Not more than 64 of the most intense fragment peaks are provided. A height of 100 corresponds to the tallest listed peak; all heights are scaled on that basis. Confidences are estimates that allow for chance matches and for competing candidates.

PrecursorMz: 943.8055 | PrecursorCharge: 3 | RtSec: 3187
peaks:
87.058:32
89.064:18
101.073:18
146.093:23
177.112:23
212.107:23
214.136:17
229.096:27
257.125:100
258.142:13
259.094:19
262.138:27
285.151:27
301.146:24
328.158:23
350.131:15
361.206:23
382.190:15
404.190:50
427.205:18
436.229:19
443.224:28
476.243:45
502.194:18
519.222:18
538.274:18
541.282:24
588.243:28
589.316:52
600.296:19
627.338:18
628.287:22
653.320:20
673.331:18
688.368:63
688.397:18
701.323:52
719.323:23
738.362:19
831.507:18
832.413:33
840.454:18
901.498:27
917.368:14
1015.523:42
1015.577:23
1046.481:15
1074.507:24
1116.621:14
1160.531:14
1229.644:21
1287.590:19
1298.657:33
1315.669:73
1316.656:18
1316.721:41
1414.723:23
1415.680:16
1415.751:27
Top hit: (+57.02)-AQFDSLIGNANNLVSNVNNVVLDVDK
How sure: 75%
Could also be: other, probability 25%
Peak assignments:
- a1, 101.073
- b2, 257.125
- y2, 262.138
- NVN internal, 328.158
- FDS internal, 350.131
- y3, 361.206
- b3, 404.190
- y4, 476.243
- b4-NH3, 502.194
- b4, 519.222
- b5-H2O, 588.243
- y5, 589.316
- y6, 688.397
- b6-H2O, 701.323
- b6, 719.323
- b7, 832.413
- y8, 901.498
- y9, 1015.523
- b10, 1074.507
- y12-NH3, 1298.657
- y12, 1315.669
- y13, 1414.723
- b13, 1415.680

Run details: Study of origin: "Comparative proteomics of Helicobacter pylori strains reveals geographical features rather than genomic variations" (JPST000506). Sample details: organism: Helicobacter pylori. Digestion: trypsin.